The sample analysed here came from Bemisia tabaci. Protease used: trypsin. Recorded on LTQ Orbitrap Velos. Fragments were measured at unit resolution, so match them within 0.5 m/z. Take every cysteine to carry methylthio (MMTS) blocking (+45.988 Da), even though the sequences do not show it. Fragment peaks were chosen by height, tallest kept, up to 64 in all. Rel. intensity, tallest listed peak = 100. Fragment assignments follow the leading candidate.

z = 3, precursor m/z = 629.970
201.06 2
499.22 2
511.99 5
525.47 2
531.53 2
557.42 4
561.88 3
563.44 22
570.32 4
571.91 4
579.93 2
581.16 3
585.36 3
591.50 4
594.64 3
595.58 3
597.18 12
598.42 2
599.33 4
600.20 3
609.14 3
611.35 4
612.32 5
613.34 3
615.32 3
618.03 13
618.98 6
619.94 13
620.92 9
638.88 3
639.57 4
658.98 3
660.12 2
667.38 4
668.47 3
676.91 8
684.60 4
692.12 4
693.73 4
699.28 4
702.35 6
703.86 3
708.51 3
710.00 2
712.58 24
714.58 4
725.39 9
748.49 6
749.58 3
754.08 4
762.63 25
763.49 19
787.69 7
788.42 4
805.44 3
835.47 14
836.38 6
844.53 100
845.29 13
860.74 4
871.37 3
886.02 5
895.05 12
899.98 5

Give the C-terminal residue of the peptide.
K, that is, lysine.

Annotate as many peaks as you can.
  667.38 y6
  712.58 y13++
  762.63 y14++ +T
  844.53 y15++ +Y
  563.44 y15+++
  895.05 y16++ +T
  597.18 y16+++
  201.06 b2 +VT
  835.47 y15-H2O++

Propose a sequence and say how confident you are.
{"VTYTADDHNGFNAVVHK": 0.99}

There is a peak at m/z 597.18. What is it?
m/z 597.18, ion y16+++, the last 16 residues (TYTADDHNGFNAVVHK), charge 3+.

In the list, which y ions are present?
y6, y13, y14, y15 and y16.

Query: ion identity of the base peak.
mz=844.53; ion=y15++; description=the last 15 residues (YTADDHNGFNAVVHK), charge 2+

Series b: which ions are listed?
b2.